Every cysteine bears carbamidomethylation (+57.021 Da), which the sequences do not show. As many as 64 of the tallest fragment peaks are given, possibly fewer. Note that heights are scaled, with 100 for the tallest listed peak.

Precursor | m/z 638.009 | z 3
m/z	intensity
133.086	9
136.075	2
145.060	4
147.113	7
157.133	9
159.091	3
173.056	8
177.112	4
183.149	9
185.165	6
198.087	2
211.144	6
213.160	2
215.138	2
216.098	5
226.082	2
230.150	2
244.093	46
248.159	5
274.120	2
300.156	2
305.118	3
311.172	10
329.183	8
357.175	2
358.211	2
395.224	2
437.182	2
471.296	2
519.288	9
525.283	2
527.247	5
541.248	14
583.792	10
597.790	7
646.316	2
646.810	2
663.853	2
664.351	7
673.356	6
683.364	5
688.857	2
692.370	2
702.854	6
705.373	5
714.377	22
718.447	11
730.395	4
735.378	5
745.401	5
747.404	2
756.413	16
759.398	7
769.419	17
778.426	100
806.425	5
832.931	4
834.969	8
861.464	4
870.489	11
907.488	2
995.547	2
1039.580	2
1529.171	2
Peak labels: 145.06 [a2], 147.11 [y1], 173.06 [b2], 183.15 [internal-IP-CO], 211.14 [internal-IP], 216.10 [a3], 226.08 [b3-H2O], 230.15 [y2-H2O], 244.09 [b3], 248.16 [y2], 300.16 [internal-DAI], 329.18 [a4], 357.18 [b4], 358.21 [internal-PIF], 395.22 [y3], 471.30 [internal-IPIF], 664.35 [y11-H2O++], 673.36 [y11++], 714.38 [b7], 718.45 [y6], 769.42 [y13-H2O++], 778.43 [y13++], 834.97 [y14++], 870.49 [y15++]
Peptide call: GDAIPIFLSEIPLLFTK and a calcium ion in place of two protons (+37.947 Da), position not fixed by the fragments (90%)

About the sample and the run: The sample was sourced from Psylliodes chrysocephalus. Whole bodies of four females pooled, urea/thiourea extraction, chloroform/methanol precipitation, trypsin digestion in RapiGest, C18 StageTip cleanup; nano-LC reversed phase on Q Exactive HF, data-dependent top-10 HCD, label-free quantification in MaxQuant. Recorded for this sample: material: whole body, adult females (pool of 4). enzyme=trypsin. Fragmentation: HCD.